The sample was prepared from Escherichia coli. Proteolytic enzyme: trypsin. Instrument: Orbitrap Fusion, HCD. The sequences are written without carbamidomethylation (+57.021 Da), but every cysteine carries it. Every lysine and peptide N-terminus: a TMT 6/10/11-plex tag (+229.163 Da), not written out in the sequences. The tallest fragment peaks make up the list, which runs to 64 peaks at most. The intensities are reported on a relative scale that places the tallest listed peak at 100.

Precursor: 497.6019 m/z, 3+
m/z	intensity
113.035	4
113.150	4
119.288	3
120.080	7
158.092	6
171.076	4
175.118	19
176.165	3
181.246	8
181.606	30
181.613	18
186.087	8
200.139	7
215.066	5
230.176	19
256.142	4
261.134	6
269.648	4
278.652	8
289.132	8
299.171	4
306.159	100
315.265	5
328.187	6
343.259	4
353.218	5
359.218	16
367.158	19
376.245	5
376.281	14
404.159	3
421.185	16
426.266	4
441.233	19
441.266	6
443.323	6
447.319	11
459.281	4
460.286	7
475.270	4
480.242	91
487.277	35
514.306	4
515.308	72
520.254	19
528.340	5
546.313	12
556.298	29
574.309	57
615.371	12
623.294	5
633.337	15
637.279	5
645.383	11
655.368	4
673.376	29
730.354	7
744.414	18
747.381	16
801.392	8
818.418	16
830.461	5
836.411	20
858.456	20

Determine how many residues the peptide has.
11 residues long.

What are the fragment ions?
| m/z | ion |
|---|---|
| 175.118 | y1 |
| 306.159 | y2 |
| 421.185 | y3 |
| 520.254 | y4 |
| 633.337 | y5 |
| 747.381 | y6 |
| 818.418 | y7 |
| 487.277 | b2 |
| 574.309 | b3 |
| 673.376 | b4 |
| 744.414 | b5 |
| 858.456 | b6 |
| 158.092 | y1-NH3 |
| 289.132 | y2-NH3 |
| 404.159 | y3-NH3 |
| 730.354 | y6-NH3 |
| 801.392 | y7-NH3 |
| 556.298 | b3-H2O |
| 655.368 | b4-H2O |
| 459.281 | a2 |
| 546.313 | a3 |
| 830.461 | a6 |
| 186.087 | internal-AN |
| 299.171 | internal-ANL |
| 328.187 | internal-LVD |

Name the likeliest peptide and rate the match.
1. EQSVANLVDMR (confidence 0.99)